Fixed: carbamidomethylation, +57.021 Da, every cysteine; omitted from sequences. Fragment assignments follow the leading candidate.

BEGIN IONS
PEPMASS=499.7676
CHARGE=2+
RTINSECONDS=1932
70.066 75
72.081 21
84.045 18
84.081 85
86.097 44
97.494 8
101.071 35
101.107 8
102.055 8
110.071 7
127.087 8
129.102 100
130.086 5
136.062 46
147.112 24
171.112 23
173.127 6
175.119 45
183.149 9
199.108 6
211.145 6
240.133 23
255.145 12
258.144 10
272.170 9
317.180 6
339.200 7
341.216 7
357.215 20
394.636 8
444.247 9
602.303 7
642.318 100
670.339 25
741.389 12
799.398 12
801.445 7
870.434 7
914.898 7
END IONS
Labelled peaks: y(1) = 175.12, y(6) = 642.32, y(7) = 741.39, y(8) = 870.43, b(2) = 258.14, b(3) = 357.22, b(2)-H2O = 240.13, b(3)-H2O = 339.20, a(1) = 101.11, imm P = 70.07, imm V = 72.08, imm E-H2O = 84.05, imm K-NH3 = 84.08, imm E = 102.06
Candidate sequences:
* KEVPASPDR: 0.99
PTMs: none; Mass error: +1.4 ppm; Bonds covered: 4 of 8; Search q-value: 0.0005; Order not fixed by the main ion series: P4-D8

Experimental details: Species in the dataset: Macaca mulatta and Rattus norvegicus. Sample details: material: dorsolateral prefrontal cortex; time: 28.6 years of age; age group: aged; extract: heat-stable fraction, total lysate (unenriched). Proteolysis: trypsin. Tandem mass spectra were obtained on Q Exactive.